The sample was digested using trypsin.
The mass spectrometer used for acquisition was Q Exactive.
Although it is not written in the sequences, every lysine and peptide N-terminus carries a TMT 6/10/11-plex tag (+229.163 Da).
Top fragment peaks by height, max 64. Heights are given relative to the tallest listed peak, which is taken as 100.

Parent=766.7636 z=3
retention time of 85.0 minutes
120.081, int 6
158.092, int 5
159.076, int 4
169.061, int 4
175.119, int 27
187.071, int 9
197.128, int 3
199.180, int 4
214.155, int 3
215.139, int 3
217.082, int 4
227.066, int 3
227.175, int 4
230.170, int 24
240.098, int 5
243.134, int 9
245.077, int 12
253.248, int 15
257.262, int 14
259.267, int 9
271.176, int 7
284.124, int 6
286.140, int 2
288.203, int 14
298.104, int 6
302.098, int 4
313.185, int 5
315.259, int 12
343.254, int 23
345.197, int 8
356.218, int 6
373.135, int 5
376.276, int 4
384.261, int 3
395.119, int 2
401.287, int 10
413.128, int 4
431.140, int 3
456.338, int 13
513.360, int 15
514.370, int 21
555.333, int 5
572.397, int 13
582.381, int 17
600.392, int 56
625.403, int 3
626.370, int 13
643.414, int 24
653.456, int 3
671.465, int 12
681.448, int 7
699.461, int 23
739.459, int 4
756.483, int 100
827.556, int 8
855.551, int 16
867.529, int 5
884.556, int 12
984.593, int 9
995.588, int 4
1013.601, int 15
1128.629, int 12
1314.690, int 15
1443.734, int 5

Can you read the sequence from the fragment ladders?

Precursor neutral mass is 2297.269 Da (m/z 766.7636, charge state 3+).

The y-ion series, read from the C-terminus, with a start of 19.018 (water plus a proton):
y1 175.119: +156.101 = R
y2 288.203: +113.084 = L/I
y3 401.287: +113.084 = L/I
y4 514.370: +113.083 = L/I
y5 643.414: +129.044 = E
y7 884.556: +241.142 = maybe L/I + Q; order not shown
y8 1013.601: +129.045 = E
y9 1128.629: +115.028 = D
y? 1314.690: +186.061 = maybe W, or A + D, or E + G; order not shown
y? 1443.734: +129.044 = E
Remainder from the last y ion to MH+: 854.54 = a stretch that the mass alone does not identify

b-ion series, N-terminus onward, starting at 1.007 (a proton):
b1 343.254: +342.247 = L/I with the terminal +229.16
b2 456.338: +113.084 = L/I
b3 513.360: +57.022 = G
b4 600.392: +87.032 = S
b5 699.461: +99.069 = V
b6 756.483: +57.022 = G
b7 855.551: +99.068 = V
b8 984.593: +129.042 = E

Sequence with mass gaps: LLGSVGVE{186.061}DE{241.142}ELLLR. L = Leu or Ile.

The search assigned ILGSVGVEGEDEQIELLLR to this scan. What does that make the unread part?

- GE: calculated 186.064, observed 186.061
- QI: calculated 241.143, observed 241.142
The peptide's calculated mass is 2297.268 Da.

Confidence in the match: 99%
Marked peaks: 158.09 [y1-NH3]; 159.08 [internal EG-CO]; 169.06 [internal EG-H2O]; 175.12 [y1]; 187.07 [internal EG]; 199.18 [internal LL-CO]; 215.14 [internal IE-CO]; 217.08 [internal ED-CO]; 227.07 [internal ED-H2O]; 227.18 [internal LL]; 230.17 [intact tag]; 243.13 [internal IE]; 245.08 [internal ED]; 271.18 [y2-NH3]; 286.14 [internal GVE]; 288.20 [y2]; 302.10 [internal GED]; 315.26 [a1]; 343.25 [b1]; 356.22 [internal IEL]; 373.14 [internal DEQ]; 384.26 [y3-NH3]; 401.29 [y3]; 431.14 [internal EGED]; 456.34 [b2]; 513.36 [b3]; 514.37 [y4]; 572.40 [a4]; 582.38 [b4-H2O]; 600.39 [b4]; 625.40 [y5-H2O]; 643.41 [y5]; 671.47 [a5]; 681.45 [b5-H2O]; 699.46 [b5]; 756.48 [b6]; 827.56 [a7]; 855.55 [b7]; 867.53 [y7-NH3]; 884.56 [y7]; 984.59 [b8]; 995.59 [y8-H2O]; 1013.60 [y8]; 1128.63 [y9]; 1314.69 [y11]; 1443.73 [y12]